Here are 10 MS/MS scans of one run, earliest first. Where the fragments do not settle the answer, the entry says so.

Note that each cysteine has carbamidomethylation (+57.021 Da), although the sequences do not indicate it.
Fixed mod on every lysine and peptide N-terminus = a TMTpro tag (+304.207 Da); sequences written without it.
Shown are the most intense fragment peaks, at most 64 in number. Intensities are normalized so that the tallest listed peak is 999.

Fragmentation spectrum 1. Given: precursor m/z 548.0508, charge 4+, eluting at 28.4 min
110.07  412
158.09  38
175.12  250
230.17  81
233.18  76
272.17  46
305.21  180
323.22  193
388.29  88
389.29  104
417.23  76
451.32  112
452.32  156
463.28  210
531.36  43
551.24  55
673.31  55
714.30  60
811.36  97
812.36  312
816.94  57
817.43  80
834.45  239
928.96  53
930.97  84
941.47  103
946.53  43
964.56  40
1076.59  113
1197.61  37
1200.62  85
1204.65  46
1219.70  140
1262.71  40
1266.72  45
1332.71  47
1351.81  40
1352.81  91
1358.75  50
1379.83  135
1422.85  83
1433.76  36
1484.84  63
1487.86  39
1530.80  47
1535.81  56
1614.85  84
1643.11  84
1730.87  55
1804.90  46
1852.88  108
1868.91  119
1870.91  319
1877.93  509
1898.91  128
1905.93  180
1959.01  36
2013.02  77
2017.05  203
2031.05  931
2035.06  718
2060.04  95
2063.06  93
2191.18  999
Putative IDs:
- RAEGDIKPYSSSDR 0.90
Chemical formula: C81[13C]14H155N23[15N]4O31; Precursor error: +0.3 ppm; From protein: Alpha-tubulin N-acetyltransferase 1 (Atat1, Q6MG11); Taxon: Rattus norvegicus
Peaks accounted for: 175.12 y1 | 551.24 y5 | 714.30 y6 | 811.36 y7 | 417.23 b5 2+ | 946.53 b6 | 158.09 y1-NH3 | 305.21 tag ion

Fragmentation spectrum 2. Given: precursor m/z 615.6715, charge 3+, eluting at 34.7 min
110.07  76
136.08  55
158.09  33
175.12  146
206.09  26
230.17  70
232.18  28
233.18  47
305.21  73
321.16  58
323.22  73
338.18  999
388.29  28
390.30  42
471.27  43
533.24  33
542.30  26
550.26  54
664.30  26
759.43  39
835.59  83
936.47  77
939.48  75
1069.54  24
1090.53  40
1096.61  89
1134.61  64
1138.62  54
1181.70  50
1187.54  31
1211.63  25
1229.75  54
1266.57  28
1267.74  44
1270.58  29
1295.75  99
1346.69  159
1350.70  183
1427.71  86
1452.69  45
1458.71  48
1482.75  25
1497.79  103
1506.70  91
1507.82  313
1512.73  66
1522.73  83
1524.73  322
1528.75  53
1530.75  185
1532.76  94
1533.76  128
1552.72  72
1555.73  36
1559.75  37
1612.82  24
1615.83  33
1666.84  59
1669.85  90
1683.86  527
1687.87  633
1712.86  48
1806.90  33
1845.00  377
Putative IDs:
- ISEDKNPDYR 0.99
Chemical formula: C68[13C]14H131N17[15N]4O26; Precursor error: +0.1 ppm; From protein: Junction plakoglobin (Jup, Q6P0K8); Taxon: Rattus norvegicus
Peaks accounted for: 175.12 y1 | 338.18 y2 | 550.26 y4 | 664.30 y5 | 1096.61 y6 | 1211.63 y7 | 1427.71 y9 | 1181.70 b5 | 1295.75 b6 | 1507.82 b8 | 158.09 y1-NH3 | 321.16 y2-NH3 | 533.24 y4-NH3 | 390.30 a1 | 1267.74 a6 | 1845.00 parent | 759.43 internal-DKNP | 136.08 imm Y | 305.21 tag ion

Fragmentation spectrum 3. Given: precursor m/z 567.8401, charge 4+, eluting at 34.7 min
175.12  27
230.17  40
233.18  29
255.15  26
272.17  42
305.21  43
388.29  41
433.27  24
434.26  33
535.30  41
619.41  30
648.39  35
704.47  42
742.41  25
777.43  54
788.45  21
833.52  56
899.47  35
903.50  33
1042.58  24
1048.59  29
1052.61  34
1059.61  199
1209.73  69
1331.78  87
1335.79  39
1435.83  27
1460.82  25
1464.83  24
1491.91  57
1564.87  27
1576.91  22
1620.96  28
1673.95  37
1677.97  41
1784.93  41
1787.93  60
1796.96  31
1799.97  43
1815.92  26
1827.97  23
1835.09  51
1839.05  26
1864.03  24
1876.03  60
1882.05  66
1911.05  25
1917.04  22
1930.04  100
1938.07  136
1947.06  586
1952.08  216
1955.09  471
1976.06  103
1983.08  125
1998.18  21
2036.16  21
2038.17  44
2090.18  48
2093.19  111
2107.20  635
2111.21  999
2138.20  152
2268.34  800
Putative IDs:
- ETIEKPEEKPR 0.90
Chemical formula: C82[13C]21H173N19[15N]6O30; Precursor error: +0.3 ppm
Peaks accounted for: 175.12 y1 | 272.17 y2 | 704.47 y3 | 833.52 y4 | 1059.61 y6 | 1491.91 y7 | 1620.96 y8 | 1835.09 y10 | 434.26 b1 | 535.30 b2 | 648.39 b3 | 777.43 b4 | 1209.73 b5 | 1435.83 b7 | 1564.87 b8 | 255.15 y2-NH3 | 1042.58 y6-NH3 | 2268.34 parent | 305.21 tag ion

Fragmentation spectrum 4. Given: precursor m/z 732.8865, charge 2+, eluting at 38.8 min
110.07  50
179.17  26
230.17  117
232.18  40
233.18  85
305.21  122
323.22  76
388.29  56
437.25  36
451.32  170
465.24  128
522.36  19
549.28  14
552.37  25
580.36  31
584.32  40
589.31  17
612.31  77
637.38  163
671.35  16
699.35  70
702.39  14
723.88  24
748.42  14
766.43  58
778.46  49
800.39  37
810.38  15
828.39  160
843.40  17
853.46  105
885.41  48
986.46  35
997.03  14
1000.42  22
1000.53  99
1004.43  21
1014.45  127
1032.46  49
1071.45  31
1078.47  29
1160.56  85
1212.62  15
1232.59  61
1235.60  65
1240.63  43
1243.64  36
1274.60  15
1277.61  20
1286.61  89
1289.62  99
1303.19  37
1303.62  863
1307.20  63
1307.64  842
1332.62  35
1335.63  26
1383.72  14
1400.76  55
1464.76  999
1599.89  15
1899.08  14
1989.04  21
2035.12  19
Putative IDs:
- CFSEGEK 0.99
Chemical formula: C51[13C]14H103N11[15N]4O20S; Precursor error: +0.6 ppm; From protein: ubiquitinyl hydrolase 1 (Usp32, A0ABK0LXJ2); Taxon: Rattus norvegicus
Peaks accounted for: 451.32 y1 | 580.36 y2 | 637.38 y3 | 766.43 y4 | 853.46 y5 | 1000.53 y6 | 465.24 b1 | 612.31 b2 | 699.35 b3 | 828.39 b4 | 885.41 b5 | 1014.45 b6 | 748.42 y4-H2O | 810.38 b4-H2O | 437.25 a1 | 584.32 a2 | 671.35 a3 | 800.39 a4 | 986.46 a6 | 723.88 parent-H2O 2+ | 1464.76 parent | 305.21 tag ion

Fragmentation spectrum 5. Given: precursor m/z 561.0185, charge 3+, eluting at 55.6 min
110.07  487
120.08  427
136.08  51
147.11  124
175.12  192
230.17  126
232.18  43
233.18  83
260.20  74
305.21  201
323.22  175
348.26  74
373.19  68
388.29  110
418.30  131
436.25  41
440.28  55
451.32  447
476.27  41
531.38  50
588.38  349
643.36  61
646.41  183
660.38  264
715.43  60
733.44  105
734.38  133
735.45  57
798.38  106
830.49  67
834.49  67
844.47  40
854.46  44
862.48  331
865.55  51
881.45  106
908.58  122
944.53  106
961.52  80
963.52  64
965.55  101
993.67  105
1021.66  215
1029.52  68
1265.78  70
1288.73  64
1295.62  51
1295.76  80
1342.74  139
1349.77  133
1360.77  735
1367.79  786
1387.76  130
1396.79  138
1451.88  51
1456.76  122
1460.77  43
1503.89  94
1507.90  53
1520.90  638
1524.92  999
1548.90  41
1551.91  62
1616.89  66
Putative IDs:
- KNGIPFQLR 0.90
Chemical formula: C65[13C]14H131N17[15N]4O18; Precursor error: +0.3 ppm
Peaks accounted for: 175.12 y1 | 660.38 y5 | 830.49 y7 | 944.53 y8 | 908.58 b3 | 1021.66 b4 | 1265.78 b6 | 643.36 y5-NH3 | 993.67 a4 | 120.08 imm F | 305.21 tag ion

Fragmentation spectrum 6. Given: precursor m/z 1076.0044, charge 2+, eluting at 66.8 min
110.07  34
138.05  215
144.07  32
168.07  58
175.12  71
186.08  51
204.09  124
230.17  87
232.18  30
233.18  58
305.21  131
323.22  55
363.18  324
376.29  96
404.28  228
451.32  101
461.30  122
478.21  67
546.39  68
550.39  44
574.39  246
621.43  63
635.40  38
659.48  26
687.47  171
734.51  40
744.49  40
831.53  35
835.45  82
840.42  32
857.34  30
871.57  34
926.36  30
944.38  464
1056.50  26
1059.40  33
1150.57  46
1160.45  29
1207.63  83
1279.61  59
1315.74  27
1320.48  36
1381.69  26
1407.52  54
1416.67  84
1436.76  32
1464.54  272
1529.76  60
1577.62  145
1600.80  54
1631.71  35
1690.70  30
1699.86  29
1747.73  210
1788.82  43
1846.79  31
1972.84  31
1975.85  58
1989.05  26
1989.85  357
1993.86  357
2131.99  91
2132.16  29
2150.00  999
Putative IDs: unidentified

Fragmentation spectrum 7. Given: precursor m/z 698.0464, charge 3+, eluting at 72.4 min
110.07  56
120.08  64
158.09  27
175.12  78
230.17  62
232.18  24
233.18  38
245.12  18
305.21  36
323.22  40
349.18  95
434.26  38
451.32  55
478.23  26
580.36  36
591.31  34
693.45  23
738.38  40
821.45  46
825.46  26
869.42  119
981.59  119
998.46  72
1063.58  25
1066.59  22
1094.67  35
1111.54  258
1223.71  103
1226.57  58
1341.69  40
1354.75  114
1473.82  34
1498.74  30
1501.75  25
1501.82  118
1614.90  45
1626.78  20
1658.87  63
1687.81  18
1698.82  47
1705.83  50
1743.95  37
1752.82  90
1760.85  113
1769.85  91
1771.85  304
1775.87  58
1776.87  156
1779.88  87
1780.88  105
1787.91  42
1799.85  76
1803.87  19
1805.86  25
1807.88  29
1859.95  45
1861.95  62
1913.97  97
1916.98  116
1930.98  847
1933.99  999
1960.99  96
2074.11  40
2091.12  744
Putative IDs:
- EKDIEMFLESSR 0.99
Chemical formula: C79[13C]14H152N18[15N]4O29S; Precursor error: +0.3 ppm; From protein: Striatin-interacting protein 1 (Strip1, G3V8E2); Taxon: Rattus norvegicus
Peaks accounted for: 175.12 y1 | 349.18 y3 | 478.23 y4 | 591.31 y5 | 738.38 y6 | 869.42 y7 | 998.46 y8 | 1111.54 y9 | 1226.57 y10 | 1658.87 y11 | 434.26 b1 | 981.59 b3 | 1094.67 b4 | 1223.71 b5 | 1354.75 b6 | 1501.82 b7 | 1614.90 b8 | 1743.95 b9 | 158.09 y1-NH3 | 245.12 y2-NH3 | 1473.82 a7 | 120.08 imm F | 305.21 tag ion

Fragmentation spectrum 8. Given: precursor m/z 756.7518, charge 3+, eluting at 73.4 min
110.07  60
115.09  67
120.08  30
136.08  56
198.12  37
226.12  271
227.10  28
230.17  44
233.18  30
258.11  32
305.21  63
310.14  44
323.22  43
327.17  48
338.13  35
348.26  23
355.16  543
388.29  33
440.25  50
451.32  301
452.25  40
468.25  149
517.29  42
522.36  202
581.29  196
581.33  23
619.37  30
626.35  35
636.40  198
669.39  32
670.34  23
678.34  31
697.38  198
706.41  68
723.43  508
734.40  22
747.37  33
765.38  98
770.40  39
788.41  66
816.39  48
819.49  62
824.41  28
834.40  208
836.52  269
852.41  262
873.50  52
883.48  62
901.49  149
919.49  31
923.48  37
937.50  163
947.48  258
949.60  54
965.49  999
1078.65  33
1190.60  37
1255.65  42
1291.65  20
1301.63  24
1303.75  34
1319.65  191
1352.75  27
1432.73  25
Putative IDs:
- M[+15.9949]EPSSLPQEIISNAK 0.99
Chemical formula: C86[13C]14H168N20[15N]4O32S; Precursor error: +0.3 ppm; From protein: Voltage-dependent R-type calcium channel subunit alpha-1E (Cacna1e, Q07652); Taxon: Rattus norvegicus
Peaks accounted for: 451.32 y1 | 522.36 y2 | 636.40 y3 | 723.43 y4 | 836.52 y5 | 949.60 y6 | 1078.65 y7 | 1303.75 y9 | 452.25 b1 | 581.29 b2 | 678.34 b3 | 765.38 b4 | 852.41 b5 | 965.49 b6 | 1190.60 b8 | 1319.65 b9 | 1432.73 b10 | 619.37 y3-NH3 | 706.41 y4-NH3 | 819.49 y5-NH3 | 517.29 b2-CH4SO | 747.37 b4-H2O | 788.41 b5-CH4SO | 834.40 b5-H2O | 901.49 b6-CH4SO | 947.48 b6-H2O | 1255.65 b9-CH4SO | 1301.63 b9-H2O | 824.41 a5 | 937.50 a6 | 1291.65 a9 | 198.12 internal-PQ-CO | 226.12 internal-PQ | 227.10 internal-EP | 258.11 internal-QE | 355.16 internal-PQE | 468.25 internal-LPQE | 581.33 internal-PQEII | 305.21 tag ion

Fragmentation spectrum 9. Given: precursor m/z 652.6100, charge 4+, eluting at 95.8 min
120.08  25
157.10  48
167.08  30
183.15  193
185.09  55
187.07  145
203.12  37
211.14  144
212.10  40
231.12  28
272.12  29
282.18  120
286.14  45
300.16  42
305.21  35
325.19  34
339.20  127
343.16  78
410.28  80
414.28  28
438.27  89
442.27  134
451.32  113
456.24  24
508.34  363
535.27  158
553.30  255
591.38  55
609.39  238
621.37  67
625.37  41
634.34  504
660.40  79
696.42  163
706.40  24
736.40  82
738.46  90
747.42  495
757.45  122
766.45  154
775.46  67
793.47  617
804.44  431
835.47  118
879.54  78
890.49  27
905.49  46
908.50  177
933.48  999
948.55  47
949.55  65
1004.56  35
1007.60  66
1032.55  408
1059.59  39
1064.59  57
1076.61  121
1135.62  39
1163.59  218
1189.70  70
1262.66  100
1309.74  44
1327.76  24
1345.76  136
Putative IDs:
- DDVIGEVMVPLAGVDPSTGK 0.99
Chemical formula: C102[13C]14H193N23[15N]4O37S; Precursor error: -0.5 ppm; From protein: Synaptotagmin-11 (Syt11, O08835); Taxon: Rattus norvegicus
Peaks accounted for: 451.32 y1 | 508.34 y2 | 609.39 y3 | 696.42 y4 | 793.47 y5 | 908.50 y6 | 1064.59 y8 | 1135.62 y9 | 1345.76 y11 | 535.27 b2 | 634.34 b3 | 747.42 b4 | 804.44 b5 | 933.48 b6 | 1032.55 b7 | 1163.59 b8 | 1262.66 b9 | 591.38 y3-H2O | 775.46 y5-H2O | 890.49 y6-H2O | 1327.76 y11-H2O | 905.49 a6 | 1004.56 a7 | 157.10 internal-GV | 167.08 internal-PS-H2O | 183.15 internal-PL-CO | 185.09 internal-PS | 187.07 internal-GE | 203.12 internal-VM-CO | 211.14 internal-PL | 231.12 internal-VM | 272.12 internal-GVD | 282.18 internal-PLA | 286.14 internal-GEV | 300.16 internal-IGE | 339.20 internal-PLAG | 343.16 internal-AGVD | 438.27 internal-PLAGV | 553.30 internal-PLAGVD | 305.21 tag ion

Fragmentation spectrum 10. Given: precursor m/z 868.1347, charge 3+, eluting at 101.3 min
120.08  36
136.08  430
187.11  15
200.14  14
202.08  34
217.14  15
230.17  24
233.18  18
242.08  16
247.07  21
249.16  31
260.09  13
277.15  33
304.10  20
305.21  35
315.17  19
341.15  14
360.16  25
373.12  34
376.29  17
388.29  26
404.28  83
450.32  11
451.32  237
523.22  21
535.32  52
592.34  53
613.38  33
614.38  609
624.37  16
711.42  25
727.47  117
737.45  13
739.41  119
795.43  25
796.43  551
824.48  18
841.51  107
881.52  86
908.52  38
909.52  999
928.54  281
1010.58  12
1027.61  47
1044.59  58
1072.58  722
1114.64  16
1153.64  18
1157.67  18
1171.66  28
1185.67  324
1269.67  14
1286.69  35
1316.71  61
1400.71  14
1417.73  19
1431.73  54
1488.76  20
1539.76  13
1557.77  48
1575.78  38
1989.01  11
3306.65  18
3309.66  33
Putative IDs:
- VMGFGLYLMDGSVSNIYK 0.99
Chemical formula: C107[13C]14H190N22[15N]4O32S2; Precursor error: -0.4 ppm
Peaks accounted for: 451.32 y1 | 614.38 y2 | 727.47 y3 | 841.51 y4 | 928.54 y5 | 1027.61 y6 | 1114.64 y7 | 1171.66 y8 | 1286.69 y9 | 1417.73 y10 | 404.28 b1 | 535.32 b2 | 592.34 b3 | 739.41 b4 | 796.43 b5 | 909.52 b6 | 1072.58 b7 | 1185.67 b8 | 1316.71 b9 | 1431.73 b10 | 1488.76 b11 | 1575.78 b12 | 1989.01 b16 | 824.48 y4-NH3 | 1010.58 y6-NH3 | 1269.67 y9-NH3 | 1400.71 y10-NH3 | 1557.77 b12-H2O | 376.29 a1 | 711.42 a4 | 881.52 a6 | 1044.59 a7 | 1157.67 a8 | 187.11 internal-SV | 202.08 internal-SN | 242.08 internal-DGS-H2O | 247.07 internal-MD | 249.16 internal-LY-CO | 260.09 internal-DGS | 277.15 internal-LY | 304.10 internal-MDG | 315.17 internal-SNI | 360.16 internal-LMD | 523.22 internal-YLMD | 120.08 imm F | 136.08 imm Y | 305.21 tag ion

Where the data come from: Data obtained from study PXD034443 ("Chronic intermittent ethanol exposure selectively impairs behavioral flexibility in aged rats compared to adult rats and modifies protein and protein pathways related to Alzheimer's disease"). The specimen is from Rattus norvegicus. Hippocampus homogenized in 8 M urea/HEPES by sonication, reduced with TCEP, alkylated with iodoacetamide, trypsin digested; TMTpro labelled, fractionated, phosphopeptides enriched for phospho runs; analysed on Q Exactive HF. The sample: material: hippocampus; time: aged (70 weeks old at start); tmt mix: ethanol gavage and water gavage rats; fraction: 23. Digestion of the proteins employed trypsin. MS instrument: Q Exactive HF.